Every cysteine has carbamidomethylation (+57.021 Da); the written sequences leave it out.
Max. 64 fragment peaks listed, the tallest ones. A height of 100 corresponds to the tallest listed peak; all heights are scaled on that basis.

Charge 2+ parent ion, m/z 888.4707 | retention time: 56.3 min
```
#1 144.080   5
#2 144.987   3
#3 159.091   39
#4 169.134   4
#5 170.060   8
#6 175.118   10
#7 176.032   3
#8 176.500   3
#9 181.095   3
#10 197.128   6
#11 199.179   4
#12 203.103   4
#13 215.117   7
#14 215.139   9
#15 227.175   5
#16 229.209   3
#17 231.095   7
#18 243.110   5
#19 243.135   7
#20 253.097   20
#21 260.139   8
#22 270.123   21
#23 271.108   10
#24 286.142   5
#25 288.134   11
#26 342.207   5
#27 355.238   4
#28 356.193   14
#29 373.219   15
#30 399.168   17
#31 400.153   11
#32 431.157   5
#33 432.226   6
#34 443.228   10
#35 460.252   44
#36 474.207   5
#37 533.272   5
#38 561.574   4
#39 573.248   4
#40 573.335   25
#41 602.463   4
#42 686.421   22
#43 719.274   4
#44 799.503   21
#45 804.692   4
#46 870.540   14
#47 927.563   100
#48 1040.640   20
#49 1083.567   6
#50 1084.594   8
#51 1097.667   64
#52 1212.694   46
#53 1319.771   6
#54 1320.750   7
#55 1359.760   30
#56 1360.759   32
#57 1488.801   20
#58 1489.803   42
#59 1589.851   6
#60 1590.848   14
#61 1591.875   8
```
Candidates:
1. WTEFDGLGALIISPTR (0.99)
Mods: none
Calculated mass: 1774.9254 Da
Precursor error: +0.8 ppm
Protein: ATP-dependent RNA helicase HCA4 (HCA4, P20448)
Residues: 108-123
Measured neutral mass: 1774.927 Da
Labelled peaks:
```
#1 144.080   5 unknown
#2 144.987   3 unknown
#3 159.091   39 immonium W
#4 169.134   4 unknown
#5 170.060   8 unknown
#6 175.118   10 y1+
#7 176.032   3 unknown
#8 176.500   3 unknown
#9 181.095   3 unknown
#10 197.128   6 unknown
#11 199.179   4 internal LI-CO
#12 203.103   4 unknown
#13 215.117   7 unknown
#14 215.139   9 unknown
#15 227.175   5 internal LI
#16 229.209   3 unknown
#17 231.095   7 unknown
#18 243.110   5 unknown
#19 243.135   7 unknown
#20 253.097   20 unknown
#21 260.139   8 a2+
#22 270.123   21 b2-H2O+
#23 271.108   10 unknown
#24 286.142   5 unknown
#25 288.134   11 b2+
#26 342.207   5 unknown
#27 355.238   4 unknown
#28 356.193   14 y3-NH3+
#29 373.219   15 y3+
#30 399.168   17 b3-H2O+
#31 400.153   11 unknown
#32 431.157   5 unknown
#33 432.226   6 unknown
#34 443.228   10 y4-NH3+
#35 460.252   44 y4+
#36 474.207   5 unknown
#37 533.272   5 unknown
#38 561.574   4 unknown
#39 573.248   4 unknown
#40 573.335   25 y5+
#41 602.463   4 unknown
#42 686.421   22 y6+
#43 719.274   4 unknown
#44 799.503   21 y7+
#45 804.692   4 unknown
#46 870.540   14 y8+
#47 927.563   100 y9+
#48 1040.640   20 y10+
#49 1083.567   6 unknown
#50 1084.594   8 unknown
#51 1097.667   64 y11+
#52 1212.694   46 y12+
#53 1319.771   6 unknown
#54 1320.750   7 unknown
#55 1359.760   30 y13+
#56 1360.759   32 y13+ iso1
#57 1488.801   20 y14+
#58 1489.803   42 unknown
#59 1589.851   6 y15+
#60 1590.848   14 unknown
#61 1591.875   8 unknown
```

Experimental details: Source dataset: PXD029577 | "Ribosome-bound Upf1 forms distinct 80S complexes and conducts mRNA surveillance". Sample from Saccharomyces cerevisiae. Peptides were generated by digestion with trypsin.